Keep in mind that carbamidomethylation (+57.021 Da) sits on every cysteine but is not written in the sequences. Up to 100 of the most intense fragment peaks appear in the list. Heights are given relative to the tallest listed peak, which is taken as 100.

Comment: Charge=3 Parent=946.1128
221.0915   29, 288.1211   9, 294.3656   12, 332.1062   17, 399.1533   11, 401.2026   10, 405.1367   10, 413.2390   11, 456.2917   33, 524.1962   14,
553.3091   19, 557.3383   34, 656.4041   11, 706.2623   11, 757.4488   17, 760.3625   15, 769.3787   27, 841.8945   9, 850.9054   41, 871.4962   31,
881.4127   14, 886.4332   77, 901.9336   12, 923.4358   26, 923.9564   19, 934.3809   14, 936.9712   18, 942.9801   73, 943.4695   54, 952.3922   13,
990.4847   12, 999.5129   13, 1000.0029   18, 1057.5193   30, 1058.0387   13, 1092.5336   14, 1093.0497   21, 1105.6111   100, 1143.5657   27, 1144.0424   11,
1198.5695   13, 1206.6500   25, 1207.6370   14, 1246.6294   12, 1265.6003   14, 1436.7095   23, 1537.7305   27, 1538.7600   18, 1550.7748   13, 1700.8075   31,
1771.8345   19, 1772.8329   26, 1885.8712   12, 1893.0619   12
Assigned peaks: 221.0915: b(2); 332.1062: internal SDE; 401.2026: internal TADI; 405.1367: b(4)-H2O; 413.2390: internal ADII; 456.2917: y(4); 553.3091: y(10)++; 557.3383: y(5); 656.4041: y(6); 706.2623: b(7)-H2O; 757.4488: y(7); 769.3787: y(14)++; 841.8945: y(15)-H2O++; 850.9054: y(15)++; 871.4962: y(8); 886.4332: y(16)++; 934.3809: b(9)-H2O; 942.9801: y(17)++; 952.3922: b(9); 999.5129: y(18)++; 1092.5336: y(20)++; 1105.6111: y(10); 1198.5695: y(22)-H2O++; 1206.6500: y(11); 1436.7095: y(13); 1537.7305: y(14); 1700.8075: y(15); 1771.8345: y(16); 1772.8329: y(16) iso1
Peptide: GYSDETADIIAYTDDTPHNTVTPIAR, probability 99%
Modified residues: none | Molecular formula: C122H186N32O46 | Theoretical neutral mass: 2835.3199 Da | Intensity explained: 64% | Backbone bonds with an ion: 15 of 25 | Source protein: Galactose-1-phosphate uridylyltransferase (galT, A0ABM5M274) | Position in protein: 338-363 | Order not shown by the fragments: G1-Y2, S3-T6, A7-D8, P17-H18, P23-R26

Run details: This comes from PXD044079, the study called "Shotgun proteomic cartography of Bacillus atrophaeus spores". Species sampled: Bacillus atrophaeus ATCC 9372. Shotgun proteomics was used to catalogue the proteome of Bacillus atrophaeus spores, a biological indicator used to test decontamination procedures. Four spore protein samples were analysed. Sample details: strain: ATCC 9372; material: spores; extract: SDS-PAGE single band, trypsin digest. The protein sample was treated with trypsin for digestion. The instrument used was Q Exactive HF.